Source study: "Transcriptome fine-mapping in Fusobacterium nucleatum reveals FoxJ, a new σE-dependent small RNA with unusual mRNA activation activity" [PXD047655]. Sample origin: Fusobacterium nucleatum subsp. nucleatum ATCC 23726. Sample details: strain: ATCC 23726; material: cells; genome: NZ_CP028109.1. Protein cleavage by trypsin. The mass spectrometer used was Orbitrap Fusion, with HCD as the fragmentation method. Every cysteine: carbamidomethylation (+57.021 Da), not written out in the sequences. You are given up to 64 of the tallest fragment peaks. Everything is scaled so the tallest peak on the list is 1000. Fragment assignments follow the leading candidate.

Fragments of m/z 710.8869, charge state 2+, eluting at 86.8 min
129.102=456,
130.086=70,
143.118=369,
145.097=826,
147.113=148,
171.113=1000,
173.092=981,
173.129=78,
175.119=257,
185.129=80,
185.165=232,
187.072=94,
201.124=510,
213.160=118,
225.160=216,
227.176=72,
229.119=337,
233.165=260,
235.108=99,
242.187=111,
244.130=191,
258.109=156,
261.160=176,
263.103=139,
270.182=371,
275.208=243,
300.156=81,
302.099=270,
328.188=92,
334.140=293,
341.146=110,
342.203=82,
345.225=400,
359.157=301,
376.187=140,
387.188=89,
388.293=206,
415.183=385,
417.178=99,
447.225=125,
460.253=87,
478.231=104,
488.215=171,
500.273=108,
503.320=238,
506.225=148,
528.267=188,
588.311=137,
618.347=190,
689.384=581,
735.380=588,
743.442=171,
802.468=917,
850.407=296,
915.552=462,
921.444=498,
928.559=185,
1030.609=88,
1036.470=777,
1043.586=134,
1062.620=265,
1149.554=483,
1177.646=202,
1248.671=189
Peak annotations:
mz,ion
147.113,y1
275.208,y2
388.293,y3
503.320,y4
618.347,y5
689.384,y6
802.468,y7
915.552,y8
1062.620,y9
1177.646,y10
173.092,b2
244.130,b3
359.157,b4
506.225,b5
129.102,y1-H2O
130.086,y1-NH3
341.146,b4-H2O
488.215,b5-H2O
145.097,a2
478.231,a5
258.109,int(AAD)
300.156,int(IAD)
302.099,int(ADD)
334.140,int(ADF)
376.187,int(DFI)
415.183,int(IADD)
447.225,int(ADFI)
Best match: TAADFIIADDLKK
Assignment confidence: 0.99
Modifications: none; Formula: C64H105N15O21; Calculated monoisotopic mass: 1419.7609 Da; Precursor mass error: -1.2 ppm; Bond coverage: 11 of 12; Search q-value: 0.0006; Protein match: 3-oxoacid CoA-transferase, B subunit (dxnH2, D5RCS1); Taxon: Fusobacterium nucleatum; Precursor neutral mass: 1419.759 Da; Cleavage: one end was not made by the enzyme; Order not fixed by the main ion series: T1-A2